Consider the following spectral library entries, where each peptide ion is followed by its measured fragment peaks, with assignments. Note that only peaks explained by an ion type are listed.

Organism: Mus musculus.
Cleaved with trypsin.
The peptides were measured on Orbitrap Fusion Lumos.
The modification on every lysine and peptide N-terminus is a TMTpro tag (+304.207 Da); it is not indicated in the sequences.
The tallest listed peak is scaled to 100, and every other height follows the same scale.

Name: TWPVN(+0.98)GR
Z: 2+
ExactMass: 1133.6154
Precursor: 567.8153
|| mz || intensity % || ion ||
|| 112.09 || 1 || R-NH3 immonium ||
|| 158.09 || 5 || y1-NH3 ||
|| 169.13 || 1 || internal-PV-CO ||
|| 175.12 || 11 || y1 ||
|| 197.13 || 1 || internal-PV ||
|| 215.11 || 4 || y2-NH3 ||
|| 232.14 || 100 || y2 ||
|| 305.21 || 9 || intact tag ||
|| 312.16 || 2 || internal-PVN(+0.98) ||
|| 329.16 || 4 || y3-H2O ||
|| 347.17 || 25 || y3 ||
|| 378.27 || 2 || a1 ||
|| 406.26 || 18 || b1 ||
|| 498.23 || 1 || internal-WPVN(+0.98) ||
|| 526.26 || 5 || y5-NH3 ||
|| 543.29 || 7 || y5 ||
|| 564.35 || 5 || a2 ||
|| 574.33 || 5 || b2-H2O ||
|| 592.34 || 21 || b2 ||
|| 689.39 || 2 || b3 ||
|| 729.37 || 4 || y6 ||
|| 760.47 || 4 || a4 ||
|| 788.46 || 9 || b4 ||
|| 903.49 || 16 || b5 ||
//
How sure: confident, 99%

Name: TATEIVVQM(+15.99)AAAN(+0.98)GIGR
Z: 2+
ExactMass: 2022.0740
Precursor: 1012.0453
|| mz || intensity % || ion ||
|| 158.09 || 4 || y1-NH3 ||
|| 175.12 || 16 || y1 ||
|| 305.21 || 8 || intact tag ||
|| 402.25 || 100 || y4 ||
|| 406.26 || 9 || b1 ||
|| 477.30 || 6 || b2 ||
|| 517.27 || 15 || y5 ||
|| 578.35 || 5 || b3 ||
|| 588.31 || 3 || y6 ||
|| 659.35 || 3 || y7 ||
|| 707.39 || 17 || b4 ||
|| 730.38 || 3 || y8 ||
|| 792.48 || 5 || a5 ||
|| 813.42 || 3 || y9-CH4SO ||
|| 820.47 || 20 || b5 ||
|| 919.54 || 21 || b6 ||
|| 941.48 || 4 || y10-CH4SO ||
|| 1018.61 || 15 || b7 ||
|| 1040.55 || 6 || y11-CH4SO ||
|| 1139.62 || 6 || y12-CH4SO ||
|| 1146.67 || 4 || b8 ||
|| 1252.70 || 5 || y13-CH4SO ||
|| 1381.75 || 3 || y14-CH4SO ||
|| 1482.79 || 5 || y15-CH4SO ||
|| 1553.83 || 4 || y16-CH4SO ||
//
How sure: confident, 99%

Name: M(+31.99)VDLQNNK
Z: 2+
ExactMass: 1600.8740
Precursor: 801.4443
|| mz || intensity % || ion ||
|| 305.21 || 53 || intact tag ||
|| 451.32 || 55 || y1 ||
|| 468.24 || 43 || b1 ||
|| 539.31 || 14 || a2 ||
|| 565.36 || 38 || y2 ||
|| 567.31 || 18 || b2 ||
|| 679.40 || 59 || y3 ||
|| 682.34 || 100 || b3 ||
|| 789.46 || 16 || y4-H2O ||
|| 790.44 || 16 || y4-NH3 ||
|| 792.44 || 14 || parent-H2O^2 ||
|| 795.42 || 44 || b4 ||
|| 807.47 || 20 || y4 ||
|| 920.55 || 47 || y5 ||
|| 923.48 || 50 || b5 ||
|| 1035.57 || 18 || y6 ||
|| 1037.52 || 36 || b6 ||
|| 1134.64 || 12 || y7 ||
|| 1151.57 || 32 || b7 ||
//
How sure: fairly confident, 90%

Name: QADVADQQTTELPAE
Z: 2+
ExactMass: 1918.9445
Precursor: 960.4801
|| mz || intensity % || ion ||
|| 141.10 || 30 || internal-PA-CO ||
|| 169.10 || 50 || internal-PA ||
|| 185.09 || 9 || internal-TT-H2O ||
|| 203.10 || 6 || internal-TT ||
|| 211.14 || 5 || internal-LP ||
|| 219.10 || 17 || y2 ||
|| 231.10 || 5 || internal-TE ||
|| 244.09 || 12 || internal-DQ ||
|| 257.12 || 5 || internal-QQ ||
|| 315.13 || 5 || internal-ADQ ||
|| 316.15 || 100 || y3 ||
|| 429.23 || 14 || y4 ||
|| 433.27 || 19 || b1 ||
|| 504.31 || 9 || b2 ||
|| 619.34 || 62 || b3 ||
|| 718.40 || 69 || b4 ||
|| 789.44 || 73 || b5 ||
|| 904.46 || 79 || b6 ||
|| 1004.53 || 7 || a7 ||
|| 1032.52 || 51 || b7 ||
|| 1160.58 || 36 || b8 ||
|| 1261.63 || 17 || b9 ||
|| 1344.68 || 6 || b10-H2O ||
|| 1362.67 || 8 || b10 ||
|| 1473.71 || 9 || b11-H2O ||
|| 1491.72 || 27 || b11 ||
|| 1604.81 || 9 || b12 ||
//
How sure: confident, 99%